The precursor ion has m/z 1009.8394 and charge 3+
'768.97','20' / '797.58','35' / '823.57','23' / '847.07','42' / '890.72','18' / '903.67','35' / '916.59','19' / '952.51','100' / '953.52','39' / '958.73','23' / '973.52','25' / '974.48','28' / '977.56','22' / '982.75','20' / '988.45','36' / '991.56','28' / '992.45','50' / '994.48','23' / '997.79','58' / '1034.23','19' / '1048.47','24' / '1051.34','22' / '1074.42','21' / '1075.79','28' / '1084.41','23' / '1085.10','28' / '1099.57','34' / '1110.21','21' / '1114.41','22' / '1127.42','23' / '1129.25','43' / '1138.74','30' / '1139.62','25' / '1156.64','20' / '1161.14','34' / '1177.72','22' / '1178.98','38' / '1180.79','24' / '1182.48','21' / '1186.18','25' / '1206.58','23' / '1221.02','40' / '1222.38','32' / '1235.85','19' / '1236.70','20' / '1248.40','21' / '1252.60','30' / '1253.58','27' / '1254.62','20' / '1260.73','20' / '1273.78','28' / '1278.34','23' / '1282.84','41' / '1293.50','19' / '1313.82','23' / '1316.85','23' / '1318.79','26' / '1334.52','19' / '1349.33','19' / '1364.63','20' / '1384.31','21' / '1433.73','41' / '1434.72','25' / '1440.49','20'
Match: SNFNPLWNTFIVGGVQDGEPFLGYIDK
Certainty: 90%
PTMs: none; Molecular formula: C142H203N33O41; Monoisotopic mass: 3026.4814 Da; Precursor error: +4.9 ppm; Intensity explained: 22%; Bond coverage: 7 of 26; Neutral mass: 3026.496 Da; Order taken from the database: S1-W7, F10-I11, G13-D17, G18-E19, P20-K27
Fragment ions:
y8	952.51
y8+i	953.52
b8	973.52
y18^2	977.56
b9	1074.42
y20^2	1085.10
y10	1138.74
y10+i	1139.62
b11	1334.52
y12-NH3	1364.63
b12	1433.73
b12+i	1434.72

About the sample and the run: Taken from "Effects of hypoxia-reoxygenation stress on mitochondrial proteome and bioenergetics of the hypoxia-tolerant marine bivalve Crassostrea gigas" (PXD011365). The sample was sourced from Magallana gigas. Sample details: material: gill mitochondria; extract: phosphoprotein-enriched mitochondrial proteins. The peptides result from digestion with trypsin. Fragment masses are of low resolution, good to about 0.5 m/z.